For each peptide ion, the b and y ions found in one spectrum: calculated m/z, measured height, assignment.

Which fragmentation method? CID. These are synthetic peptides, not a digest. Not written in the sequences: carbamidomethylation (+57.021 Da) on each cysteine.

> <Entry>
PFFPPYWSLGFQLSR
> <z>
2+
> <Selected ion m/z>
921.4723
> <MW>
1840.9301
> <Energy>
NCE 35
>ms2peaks
MZ 392.197 INT 4 (b3)
MZ 489.250 INT 1 (b4)
MZ 650.362 INT 1 (y5)
MZ 677.351 INT 3 (y11++)
MZ 707.383 INT 4 (y6)
MZ 725.878 INT 100 (y12++)
MZ 749.366 INT 2 (b6)
MZ 799.412 INT 22 (y13++)
MZ 820.468 INT 2 (y7)
MZ 907.500 INT 6 (y8)
MZ 935.445 INT 2 (b7)
MZ 1022.477 INT 1 (b8)
MZ 1093.579 INT 4 (y9)
MZ 1135.561 INT 2 (b9)
MZ 1353.695 INT 6 (y11)
MZ 1450.748 INT 19 (y12)
MZ 1597.816 INT 2 (y13)

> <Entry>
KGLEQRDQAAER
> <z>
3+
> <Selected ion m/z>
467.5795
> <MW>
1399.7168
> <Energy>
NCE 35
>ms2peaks
MZ 175.119 INT 4 (y1)
MZ 356.709 INT 2 (b6++)
MZ 375.199 INT 3 (y3)
MZ 414.222 INT 7 (b7++)
MZ 423.215 INT 2 (y7++)
MZ 428.250 INT 4 (b4)
MZ 446.236 INT 4 (y4)
MZ 478.251 INT 4 (b8++)
MZ 487.244 INT 23 (y8++)
MZ 549.289 INT 2 (b10++)
MZ 551.765 INT 13 (y9++)
MZ 556.309 INT 2 (b5)
MZ 574.294 INT 9 (y5)
MZ 608.307 INT 23 (y10++)
MZ 613.810 INT 10 (b11++)
MZ 636.818 INT 100 (y11++)
MZ 689.321 INT 1 (y6)

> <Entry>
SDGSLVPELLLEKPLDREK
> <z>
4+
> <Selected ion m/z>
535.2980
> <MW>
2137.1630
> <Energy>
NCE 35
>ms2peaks
MZ 203.066 INT 7 (b2)
MZ 260.088 INT 1 (b3)
MZ 330.687 INT 2 (y5++)
MZ 347.120 INT 2 (b4)
MZ 379.214 INT 3 (y6++)
MZ 414.247 INT 3 (y10+++)
MZ 432.257 INT 2 (y3)
MZ 443.261 INT 3 (y7++)
MZ 451.942 INT 3 (y11+++)
MZ 460.204 INT 4 (b5)
MZ 494.956 INT 1 (y12+++)
MZ 507.783 INT 7 (y8++)
MZ 527.307 INT 100 (y13+++)
MZ 559.272 INT 4 (b6)
MZ 560.329 INT 58 (y14+++)
MZ 564.325 INT 14 (y9++)
MZ 598.024 INT 43 (y15+++)
MZ 620.867 INT 10 (y10++)
MZ 621.679 INT 4 (b17+++)
MZ 646.042 INT 76 (y17+++)
MZ 656.325 INT 1 (b7)
MZ 664.693 INT 2 (b18+++)
MZ 677.409 INT 6 (y11++)
MZ 684.384 INT 5 (y18+++)
MZ 741.930 INT 2 (y12++)
MZ 785.368 INT 3 (b8)
MZ 790.456 INT 73 (y13++)
MZ 839.991 INT 7 (y14++)
MZ 896.533 INT 2 (y15++)
MZ 898.452 INT 1 (b9)

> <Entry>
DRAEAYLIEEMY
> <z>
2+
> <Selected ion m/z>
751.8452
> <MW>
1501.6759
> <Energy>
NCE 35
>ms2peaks
MZ 313.122 INT 12 (y2)
MZ 343.172 INT 2 (b3)
MZ 410.203 INT 3 (b7++)
MZ 442.164 INT 6 (y3)
MZ 466.745 INT 6 (b8++)
MZ 472.215 INT 6 (b4)
MZ 531.267 INT 11 (b9++)
MZ 543.252 INT 10 (b5)
MZ 571.207 INT 37 (y4)
MZ 595.788 INT 37 (b10++)
MZ 661.308 INT 100 (b11++)
MZ 684.291 INT 19 (y5)
MZ 694.332 INT 17 (y11++)
MZ 706.315 INT 26 (b6)
MZ 797.375 INT 14 (y6)
MZ 819.400 INT 31 (b7)
MZ 932.484 INT 77 (b8)
MZ 960.438 INT 9 (y7)
MZ 1031.475 INT 3 (y8)
MZ 1061.526 INT 19 (b9)
MZ 1160.518 INT 4 (y9)
MZ 1190.569 INT 35 (b10)
MZ 1321.609 INT 5 (b11)

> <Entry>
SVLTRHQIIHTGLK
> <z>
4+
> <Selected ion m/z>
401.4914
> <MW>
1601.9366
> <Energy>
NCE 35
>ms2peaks
MZ 159.113 INT 16 (y3++)
MZ 187.108 INT 8 (b2)
MZ 347.703 INT 1 (b6++)
MZ 418.266 INT 2 (y4)
MZ 429.582 INT 5 (b11+++)
MZ 435.258 INT 9 (y11+++)
MZ 455.279 INT 1 (y8++)
MZ 472.953 INT 100 (y12+++)
MZ 486.284 INT 2 (b13+++)
MZ 505.975 INT 2 (y13+++)
MZ 668.409 INT 1 (y6)

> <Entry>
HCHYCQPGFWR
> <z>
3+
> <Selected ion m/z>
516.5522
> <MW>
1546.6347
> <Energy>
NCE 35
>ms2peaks
MZ 175.119 INT 2 (y1)
MZ 181.103 INT 1 (y2++)
MZ 283.148 INT 2 (y4++)
MZ 298.097 INT 3 (b2)
MZ 299.613 INT 7 (b4++)
MZ 331.674 INT 26 (y5++)
MZ 361.198 INT 3 (y2)
MZ 379.629 INT 23 (b5++)
MZ 395.703 INT 3 (y6++)
MZ 435.156 INT 12 (b3)
MZ 443.658 INT 81 (b6++)
MZ 475.719 INT 11 (y7++)
MZ 492.184 INT 8 (b7++)
MZ 508.267 INT 66 (y3)
MZ 520.695 INT 1 (b8++)
MZ 557.250 INT 6 (y8++)
MZ 565.288 INT 17 (y4)
MZ 594.229 INT 11 (b9++)
MZ 598.219 INT 9 (b4)
MZ 625.780 INT 2 (y9++)
MZ 662.341 INT 100 (y5)
MZ 687.269 INT 3 (b10++)
MZ 705.795 INT 16 (y10++)
MZ 758.250 INT 9 (b5)
MZ 790.399 INT 14 (y6)
MZ 886.308 INT 15 (b6)
MZ 950.430 INT 2 (y7)

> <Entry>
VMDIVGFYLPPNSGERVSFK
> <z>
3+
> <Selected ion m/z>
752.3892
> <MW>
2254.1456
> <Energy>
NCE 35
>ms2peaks
MZ 231.116 INT 1 (b2)
MZ 346.143 INT 7 (b3)
MZ 459.227 INT 8 (b4)
MZ 558.296 INT 13 (b5)
MZ 560.791 INT 2 (y10++)
MZ 609.317 INT 68 (y11++)
MZ 615.317 INT 3 (b6)
MZ 665.859 INT 17 (y12++)
MZ 762.385 INT 3 (b7)
MZ 820.925 INT 22 (y14++)
MZ 822.447 INT 7 (y7)
MZ 849.436 INT 100 (y15++)
MZ 898.970 INT 49 (y16++)
MZ 925.449 INT 5 (b8)
MZ 955.512 INT 8 (y17++)
MZ 1013.026 INT 47 (y18++)
MZ 1038.533 INT 10 (b9)
MZ 1078.546 INT 3 (y19++)
MZ 1217.627 INT 1 (y11)

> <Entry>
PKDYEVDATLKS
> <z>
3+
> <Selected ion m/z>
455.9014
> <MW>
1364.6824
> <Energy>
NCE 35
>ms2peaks
MZ 171.095 INT 5 (b3++)
MZ 226.155 INT 2 (b2)
MZ 234.145 INT 8 (y2)
MZ 252.626 INT 2 (b4++)
MZ 260.160 INT 5 (y5++)
MZ 317.148 INT 15 (b5++)
MZ 341.182 INT 5 (b3)
MZ 347.229 INT 20 (y3)
MZ 367.208 INT 100 (y7++)
MZ 424.195 INT 83 (b7++)
MZ 431.729 INT 10 (y8++)
MZ 448.277 INT 38 (y4)
MZ 504.245 INT 2 (b4)
MZ 510.238 INT 8 (b9++)
MZ 513.261 INT 18 (y9++)
MZ 519.314 INT 50 (y5)
MZ 566.780 INT 10 (b10++)
MZ 570.775 INT 5 (y10++)
MZ 630.827 INT 85 (b11++)
MZ 633.288 INT 27 (b5)
MZ 634.341 INT 98 (y6)
MZ 732.356 INT 22 (b6)
MZ 733.409 INT 20 (y7)
MZ 847.383 INT 5 (b7)
MZ 1132.552 INT 2 (b10)